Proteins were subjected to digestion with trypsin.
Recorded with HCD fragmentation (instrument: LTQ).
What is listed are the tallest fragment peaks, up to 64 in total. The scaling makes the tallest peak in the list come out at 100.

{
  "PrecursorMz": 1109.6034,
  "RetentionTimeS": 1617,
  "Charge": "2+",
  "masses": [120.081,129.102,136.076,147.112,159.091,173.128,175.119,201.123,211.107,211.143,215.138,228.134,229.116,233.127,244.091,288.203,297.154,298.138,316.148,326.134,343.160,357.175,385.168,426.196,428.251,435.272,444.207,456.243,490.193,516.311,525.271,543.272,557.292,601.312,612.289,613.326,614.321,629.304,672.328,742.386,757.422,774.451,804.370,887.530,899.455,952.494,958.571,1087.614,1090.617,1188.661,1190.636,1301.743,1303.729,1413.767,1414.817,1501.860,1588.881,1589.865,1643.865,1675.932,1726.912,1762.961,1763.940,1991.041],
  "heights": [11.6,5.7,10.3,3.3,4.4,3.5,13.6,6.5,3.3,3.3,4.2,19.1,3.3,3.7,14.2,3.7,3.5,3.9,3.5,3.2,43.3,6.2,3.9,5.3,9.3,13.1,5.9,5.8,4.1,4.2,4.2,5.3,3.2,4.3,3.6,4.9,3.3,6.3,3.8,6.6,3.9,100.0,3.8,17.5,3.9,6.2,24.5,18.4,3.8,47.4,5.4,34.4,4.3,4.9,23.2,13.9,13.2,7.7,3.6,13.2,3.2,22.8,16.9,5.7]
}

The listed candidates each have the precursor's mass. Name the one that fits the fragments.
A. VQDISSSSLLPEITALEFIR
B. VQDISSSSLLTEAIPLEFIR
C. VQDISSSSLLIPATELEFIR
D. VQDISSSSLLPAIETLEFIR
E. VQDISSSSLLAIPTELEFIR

The answer is B, VQDISSSSLLTEAIPLEFIR.

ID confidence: 99%
Ions assigned: [(120.08, "immonium F"), (173.13, "int IS-CO"), (175.12, "y1"), (201.12, "int IS"), (211.11, "b2-NH3"), (211.14, "int IP"), (215.14, "int LT"), (228.13, "b2"), (229.12, "int DI"), (244.09, "int QD"), (288.20, "y2"), (298.14, "int DIS-H2O"), (316.15, "int DIS"), (326.13, "b3-NH3"), (343.16, "b3"), (357.18, "int QDI"), (428.25, "a4"), (435.27, "y3"), (444.21, "int QDIS"), (456.24, "b4"), (525.27, "b5-H2O"), (543.27, "b5"), (612.29, "b6-H2O"), (757.42, "y6-NH3"), (774.45, "y6"), (804.37, "b8"), (887.53, "y7"), (899.46, "b9-H2O"), (958.57, "y8"), (1087.61, "y9"), (1188.66, "y10"), (1301.74, "y11"), (1414.82, "y12"), (1501.86, "y13"), (1588.88, "y14"), (1675.93, "y15"), (1762.96, "y16"), (1991.04, "y18")]